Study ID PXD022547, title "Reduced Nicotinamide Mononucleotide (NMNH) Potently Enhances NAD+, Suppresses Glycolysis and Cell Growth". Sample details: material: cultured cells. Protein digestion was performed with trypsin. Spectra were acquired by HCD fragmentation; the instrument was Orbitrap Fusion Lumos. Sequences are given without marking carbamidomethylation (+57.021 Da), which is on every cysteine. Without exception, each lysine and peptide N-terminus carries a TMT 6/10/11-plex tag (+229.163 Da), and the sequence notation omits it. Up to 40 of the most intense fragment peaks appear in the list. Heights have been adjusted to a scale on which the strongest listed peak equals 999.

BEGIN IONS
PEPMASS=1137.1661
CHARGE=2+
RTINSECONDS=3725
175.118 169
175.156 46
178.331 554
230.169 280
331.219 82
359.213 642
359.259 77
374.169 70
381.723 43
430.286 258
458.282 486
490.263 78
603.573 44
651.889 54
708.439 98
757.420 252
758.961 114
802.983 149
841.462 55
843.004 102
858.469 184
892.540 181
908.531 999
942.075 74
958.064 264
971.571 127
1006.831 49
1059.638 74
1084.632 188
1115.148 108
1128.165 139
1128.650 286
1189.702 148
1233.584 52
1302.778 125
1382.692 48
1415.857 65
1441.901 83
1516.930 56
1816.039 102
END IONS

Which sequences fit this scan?
EVPNYKLITPAVVSER, 99%

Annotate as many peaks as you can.
175.12	y1
490.26	y4
757.42	y7
858.47	y8
1084.63	y10
1441.90	y11
802.98	y12++
1816.04	y14
908.53	y14++
958.06	y15++
359.21	b1
458.28	b2
1189.70	b6
1302.78	b7
1415.86	b8
708.44	b8++
1516.93	b9
758.96	b9++
843.00	b11++
892.54	b12++
942.08	b13++
374.17	y3-NH3
331.22	a1
430.29	a2
1128.17	precursor-H2O++
1128.65	precursor-NH3++
230.17	tag ion

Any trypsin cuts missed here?
Missed sites: 1, after K6.

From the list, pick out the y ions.
y1, y4, y7, y8, y10, y11, y12, y14 and y15.

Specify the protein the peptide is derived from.
Small ribosomal subunit protein eS25 (RPS25, P62851), residues 61 to 76.

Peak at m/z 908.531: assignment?
m/z 908.531: y14++, the last 14 residues (PNYKLITPAVVSER), charge 2+.